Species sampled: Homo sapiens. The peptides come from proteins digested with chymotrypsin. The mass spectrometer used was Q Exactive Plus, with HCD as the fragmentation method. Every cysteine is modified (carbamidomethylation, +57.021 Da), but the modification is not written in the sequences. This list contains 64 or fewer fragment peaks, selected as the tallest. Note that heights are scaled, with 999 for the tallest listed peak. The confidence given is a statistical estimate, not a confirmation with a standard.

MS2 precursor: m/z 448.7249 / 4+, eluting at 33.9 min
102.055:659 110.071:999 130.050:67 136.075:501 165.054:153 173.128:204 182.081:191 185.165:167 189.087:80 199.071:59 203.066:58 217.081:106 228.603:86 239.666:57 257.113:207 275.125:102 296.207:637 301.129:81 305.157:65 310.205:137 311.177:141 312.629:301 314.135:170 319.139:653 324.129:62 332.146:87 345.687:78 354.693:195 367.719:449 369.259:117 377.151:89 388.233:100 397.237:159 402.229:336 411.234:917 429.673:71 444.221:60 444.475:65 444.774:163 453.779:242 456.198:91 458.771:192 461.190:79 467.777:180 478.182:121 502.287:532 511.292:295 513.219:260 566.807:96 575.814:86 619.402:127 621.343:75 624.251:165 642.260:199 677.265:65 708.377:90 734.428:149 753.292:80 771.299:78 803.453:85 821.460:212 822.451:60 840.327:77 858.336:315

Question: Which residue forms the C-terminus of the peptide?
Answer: Tyrosine (Y)

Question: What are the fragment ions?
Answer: {"y1": 182.081, "y2": 319.139, "y3": 456.198, "y3^2": 228.603, "y4": 513.219, "y4^2": 257.113, "y5": 642.260, "y6": 771.299, "y7": 858.336, "y7^2": 429.673, "b3": 369.259, "b5": 619.402, "b5^2": 310.205, "b6": 734.428, "b6^2": 367.719, "b7": 821.460, "b7^2": 411.234, "b8^2": 467.777, "b9^2": 511.292, "b10^2": 575.814, "y2-H2O": 301.129, "y5-H2O": 624.251, "y5-H2O^2": 312.629, "y6-H2O": 753.292, "y6-H2O^2": 377.151, "y7-H2O": 840.327, "b7-H2O": 803.453, "b7-H2O^2": 402.229, "b8-H2O^2": 458.771, "b9-H2O^2": 502.287, "b10-H2O^2": 566.807, "a2": 185.165, "p-H2O^4": 444.221, "internal SE-CO": 189.087, "internal SE-H2O": 199.071, "internal DS": 203.066, "internal SE": 217.081, "internal HH": 275.125, "internal EGH": 324.129, "internal GHH": 332.146, "internal EGHH": 461.190, "E immonium": 102.055, "H immonium": 110.071, "Y immonium": 136.075, "p-H2O^4 iso1": 444.475}

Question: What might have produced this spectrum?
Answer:
* IVRLHDSISEEGHHY (firm, 99%)

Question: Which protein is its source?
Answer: Calcium/calmodulin-dependent protein kinase type II subunit alpha (CAMK2A, Q9UQM7), residues 72 to 86.

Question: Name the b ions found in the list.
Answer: b3, b5, b6, b7, b8, b9 and b10.